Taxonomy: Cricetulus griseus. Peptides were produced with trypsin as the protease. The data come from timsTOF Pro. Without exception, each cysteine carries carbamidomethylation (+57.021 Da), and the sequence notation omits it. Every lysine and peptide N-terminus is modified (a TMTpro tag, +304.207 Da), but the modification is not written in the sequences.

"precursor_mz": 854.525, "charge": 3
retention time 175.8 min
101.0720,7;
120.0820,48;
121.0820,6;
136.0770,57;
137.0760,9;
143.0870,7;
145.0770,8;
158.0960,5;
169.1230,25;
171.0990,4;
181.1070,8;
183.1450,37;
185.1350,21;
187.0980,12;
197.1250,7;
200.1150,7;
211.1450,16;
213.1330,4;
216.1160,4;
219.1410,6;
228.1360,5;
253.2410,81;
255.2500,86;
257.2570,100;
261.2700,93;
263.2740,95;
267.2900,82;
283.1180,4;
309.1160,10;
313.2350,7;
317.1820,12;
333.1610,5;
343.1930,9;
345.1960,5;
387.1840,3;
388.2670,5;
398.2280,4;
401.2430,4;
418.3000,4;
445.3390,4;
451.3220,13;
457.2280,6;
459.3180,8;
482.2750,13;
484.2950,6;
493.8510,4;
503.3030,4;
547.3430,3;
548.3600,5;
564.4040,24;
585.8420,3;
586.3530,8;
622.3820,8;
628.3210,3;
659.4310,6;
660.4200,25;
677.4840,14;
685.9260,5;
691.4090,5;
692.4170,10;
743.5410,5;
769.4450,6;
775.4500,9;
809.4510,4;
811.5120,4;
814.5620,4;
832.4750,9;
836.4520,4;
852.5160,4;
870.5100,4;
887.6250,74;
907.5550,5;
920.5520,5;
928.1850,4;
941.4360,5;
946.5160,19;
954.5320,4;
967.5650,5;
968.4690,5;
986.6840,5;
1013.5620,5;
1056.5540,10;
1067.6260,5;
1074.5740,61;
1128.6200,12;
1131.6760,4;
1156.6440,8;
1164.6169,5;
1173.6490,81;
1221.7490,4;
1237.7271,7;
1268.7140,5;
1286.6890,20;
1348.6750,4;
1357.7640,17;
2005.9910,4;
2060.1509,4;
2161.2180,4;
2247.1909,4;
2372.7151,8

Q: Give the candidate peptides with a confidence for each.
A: ELLDGNQVLAAFVPLLLK
Probability: 99%
Also possible: none close

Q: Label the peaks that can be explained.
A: 101.0720 imm(Q), 120.0820 imm(F), 451.3220 y1+, 493.8510 y6++, 547.3430 b2+, 564.4040 y2+, 660.4200 b3+, 677.4840 y3+, 775.4500 b4+, 832.4750 b5+, 887.6250 y5+, 946.5160 b6+, 986.6840 y6+, 1056.5540 b7-H2O+, 1074.5740 b7+, 1173.6490 b8+, 1268.7140 b9-H2O+, 1357.7640 b10+

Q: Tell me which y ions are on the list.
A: y1, y2, y3, y5 and y6.